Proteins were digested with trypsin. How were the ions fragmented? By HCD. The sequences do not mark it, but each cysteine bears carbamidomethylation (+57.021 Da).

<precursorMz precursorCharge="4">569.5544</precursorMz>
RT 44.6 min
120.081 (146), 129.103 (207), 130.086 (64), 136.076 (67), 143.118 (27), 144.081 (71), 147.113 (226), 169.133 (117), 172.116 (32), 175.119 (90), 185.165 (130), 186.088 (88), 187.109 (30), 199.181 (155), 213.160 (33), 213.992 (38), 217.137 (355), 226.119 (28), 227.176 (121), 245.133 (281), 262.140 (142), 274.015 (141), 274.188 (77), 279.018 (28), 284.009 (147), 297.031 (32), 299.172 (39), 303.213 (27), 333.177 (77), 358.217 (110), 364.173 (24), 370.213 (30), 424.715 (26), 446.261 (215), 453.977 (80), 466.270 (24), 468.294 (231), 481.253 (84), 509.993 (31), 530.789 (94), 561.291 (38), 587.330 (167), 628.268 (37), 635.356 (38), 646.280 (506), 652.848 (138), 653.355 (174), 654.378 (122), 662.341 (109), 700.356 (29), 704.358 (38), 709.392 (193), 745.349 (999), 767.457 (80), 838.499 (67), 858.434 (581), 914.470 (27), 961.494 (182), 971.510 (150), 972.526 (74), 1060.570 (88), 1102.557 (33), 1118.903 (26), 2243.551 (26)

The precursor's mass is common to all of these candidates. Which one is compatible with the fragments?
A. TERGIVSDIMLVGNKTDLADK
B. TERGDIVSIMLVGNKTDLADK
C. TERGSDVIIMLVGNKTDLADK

The answer is C, TERGSDVIIMLVGNKTDLADK. Matching b and y ions: 16 for A, 16 for B and 18 for C.

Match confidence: confident, 99%
Labelled peaks: 745.349 [b7]; 858.434 [b8]; 646.280 [b6]; 217.137 [int. IM-CO]; 245.133 [int. IM]; 147.113 [y1]; 446.261 [y4]; 129.103 [y1-H2O]; 709.392 [y13++]; 961.494 [y9]; 653.355 [y12++ 13C]; 587.330 [y11++]; 199.181 [int. II-CO]; 971.510 [b9]; 262.140 [y2]; 652.848 [y12++]; 185.165 [int. VI-CO]; 227.176 [int. II]; 358.217 [int. IIM]; 662.341 [y6]; 530.789 [y10++]; 1060.570 [y10]; 481.253 [y9++]; 333.177 [y3]; 130.086 [y1-NH3]; 561.291 [y5]; 628.268 [b6-H2O]; 1102.557 [b10]; 213.160 [int. VI]; 364.173 [b7-H2O++]